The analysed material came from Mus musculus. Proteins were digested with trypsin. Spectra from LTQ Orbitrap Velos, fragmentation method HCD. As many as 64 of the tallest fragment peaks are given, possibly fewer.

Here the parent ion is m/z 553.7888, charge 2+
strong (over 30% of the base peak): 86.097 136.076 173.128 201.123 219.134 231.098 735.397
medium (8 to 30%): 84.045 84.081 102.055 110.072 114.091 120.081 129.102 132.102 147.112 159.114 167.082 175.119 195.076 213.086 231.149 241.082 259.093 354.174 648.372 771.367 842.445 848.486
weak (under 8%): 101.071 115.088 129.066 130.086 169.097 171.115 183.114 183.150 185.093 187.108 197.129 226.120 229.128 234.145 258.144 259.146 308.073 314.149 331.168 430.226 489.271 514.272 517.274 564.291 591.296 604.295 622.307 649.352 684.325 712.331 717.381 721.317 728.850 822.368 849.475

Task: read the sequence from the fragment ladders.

From precursor m/z 553.7888 and charge 2+, the neutral mass comes to 1105.563 Da.

y-ion series, C-terminus onward, starting at 19.018 (water plus a proton):
y1 132.102: +113.084 = L/I
y2 219.134: +87.032 = S
y ion 648.372: +429.238 = a gap of unknown composition
y ion 735.397: +87.025 = S
y ion 848.486: +113.089 = L/I
From the end of the y ladder to the whole peptide (MH+): 258.08 = tentatively E + E

These singly charged ions give only part of the sequence: [258.08]LS[429.238]SL. L stands for leucine or isoleucine, which have the same mass.

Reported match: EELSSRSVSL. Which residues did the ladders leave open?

258.08 Da is EE, whose residues add up to 258.085.
429.238 Da is SRSV, whose residues add up to 429.234.
Calculated mass 1105.562 Da; observed 1105.563 Da.

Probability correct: 99%
Peak assignments:
Imm-L/I: 86.097
y7: 735.397
a2: 231.098
y2-H2O: 201.123
y2: 219.134
y1: 132.102
b2: 259.093
b2-H2O: 241.082
Imm-E-H2O: 84.045
y8: 848.486
a1: 102.055
y6: 648.372
int. SV-CO: 159.114
y1-H2O: 114.091
b7-H2O: 771.367
int. SV: 187.108
y9^2+: 489.271
b6-H2O: 684.325
int. SV-H2O: 169.097